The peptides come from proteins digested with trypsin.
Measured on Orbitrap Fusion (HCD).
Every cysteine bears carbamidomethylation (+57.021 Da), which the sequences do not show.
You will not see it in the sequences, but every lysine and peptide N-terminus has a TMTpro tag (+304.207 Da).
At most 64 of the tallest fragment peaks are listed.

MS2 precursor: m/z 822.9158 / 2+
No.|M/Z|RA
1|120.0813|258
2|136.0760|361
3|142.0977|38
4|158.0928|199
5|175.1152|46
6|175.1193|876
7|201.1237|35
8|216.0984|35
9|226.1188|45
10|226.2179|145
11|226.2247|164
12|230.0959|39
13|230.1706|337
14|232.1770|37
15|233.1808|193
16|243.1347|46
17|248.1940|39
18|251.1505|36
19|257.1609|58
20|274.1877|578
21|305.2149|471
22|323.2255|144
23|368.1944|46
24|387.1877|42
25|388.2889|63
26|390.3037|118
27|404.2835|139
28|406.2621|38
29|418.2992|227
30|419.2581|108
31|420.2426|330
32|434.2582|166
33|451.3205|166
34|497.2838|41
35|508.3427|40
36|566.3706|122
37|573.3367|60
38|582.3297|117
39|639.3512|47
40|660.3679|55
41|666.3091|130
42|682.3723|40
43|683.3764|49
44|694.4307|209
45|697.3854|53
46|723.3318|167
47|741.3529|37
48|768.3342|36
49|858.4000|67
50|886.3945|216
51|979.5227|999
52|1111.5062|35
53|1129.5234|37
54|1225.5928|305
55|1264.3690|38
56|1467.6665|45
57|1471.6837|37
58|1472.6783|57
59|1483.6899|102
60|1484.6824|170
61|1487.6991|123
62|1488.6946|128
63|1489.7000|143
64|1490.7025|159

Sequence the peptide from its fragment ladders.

The precursor sits at m/z 822.9158 with charge 2+, so the neutral mass is 1643.817 Da.

The y series goes from the C-terminus, and its starting value is water plus a proton (19.018):
y1 175.1193: +156.1015 = R
y2 274.1877: +99.0684 = V
y ion 573.3367: +299.1490 = a gap that could be L/I + W
y ion 660.3679: +87.0312 = S
y ion 979.5227: +319.1548 = a gap that could be R + Y
y ion 1225.5928: +246.0701 = a gap that could be D + M
The whole peptide (MH+) lies 419.23 above the last y ion, matching D with the terminal +304.21

With a proton (1.007) as the starting point, the b ladder from the N-terminus reads:
b1 420.2426: +419.2353 = D with the terminal +304.21
b3 666.3091: +246.0665 = a gap that could be D + M
b4 723.3318: +57.0227 = G
b5 886.3945: +163.0627 = Y
b ion 1129.5234: +243.1289 = a gap that could be R + S

From b 886.3945, y 660.3679 and the neutral mass: 99.07 = V
From b 1129.5234, y 573.3367 and the neutral mass: 57.03 = G
From b 1129.5234, y 274.1877 and the neutral mass: 242.12 = a gap that could be E + L/I, or N + Q

What the steps support is D[gap 246.0665]GYVSG[gap 242.12]VR; they leave the rest open.

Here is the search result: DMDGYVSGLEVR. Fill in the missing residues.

246.0665 Da is MD, whose residues add up to 246.067.
242.12 Da is LE, whose residues add up to 242.127.
Whole peptide: calculated 1643.815 Da, measured 1643.817.

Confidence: 0.99
Matched peaks: imm. Y (136.0760), y1-NH3 (158.0928), y1 (175.1193), int LE (243.1347), y2-NH3 (257.1609), y2 (274.1877), whole tag (305.2149), int SGLE (387.1877), b1 (420.2426), y5 (573.3367), y6 (660.3679), b3 (666.3091), b4 (723.3318), a5 (858.4000), b5 (886.3945), y9 (979.5227), b8-H2O (1111.5062), b8 (1129.5234), y11 (1225.5928)